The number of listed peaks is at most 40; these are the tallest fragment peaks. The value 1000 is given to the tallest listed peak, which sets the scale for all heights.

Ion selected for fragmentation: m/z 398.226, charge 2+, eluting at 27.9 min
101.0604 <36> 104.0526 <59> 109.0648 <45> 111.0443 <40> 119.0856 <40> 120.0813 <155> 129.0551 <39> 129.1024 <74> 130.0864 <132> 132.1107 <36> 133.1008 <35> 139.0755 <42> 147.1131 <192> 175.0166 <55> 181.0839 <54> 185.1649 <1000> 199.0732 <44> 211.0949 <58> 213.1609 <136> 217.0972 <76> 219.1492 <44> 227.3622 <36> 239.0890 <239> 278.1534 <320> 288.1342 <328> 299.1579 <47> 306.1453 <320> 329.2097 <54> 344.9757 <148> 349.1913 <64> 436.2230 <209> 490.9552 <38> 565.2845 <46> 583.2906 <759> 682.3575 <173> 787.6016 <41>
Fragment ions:
- immonium M, 104.0526
- immonium F, 120.0813
- y1-H2O, 129.1024
- y1-NH3, 130.0864
- y1, 147.1131
- a2, 185.1649
- b2, 213.1609
- y2, 278.1534
- int(FSA-H2O), 288.1342
- int(FSA), 306.1453
- y3, 349.1913
- y4, 436.2230
- y5-H2O, 565.2845
- y5, 583.2906
- y6, 682.3575
Likeliest peptide: LVFSAMK, probability 99%
Molecular formula: C37H62N8O9S; Calculated monoisotopic mass: 794.4360 Da; Explained intensity: 76%; Bonds covered: 6 of 6; Source protein: Band 7 domain-containing protein (CD630_08810, Q18A72); Residues: 271-277; Species: Clostridioides difficile

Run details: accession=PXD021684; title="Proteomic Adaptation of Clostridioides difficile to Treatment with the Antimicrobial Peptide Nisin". The sample was sourced from Clostridioides difficile 630. The sample: strain: 630Δerm; genotype: wild type; material: cells; medium: brain heart infusion; treatment: none (control, before nisin); time: 0 min; extract: membrane fraction; method: Q Exactive, top10 DDA. Peptides were produced with trypsin as the protease. MS2 fragmentation method: HCD.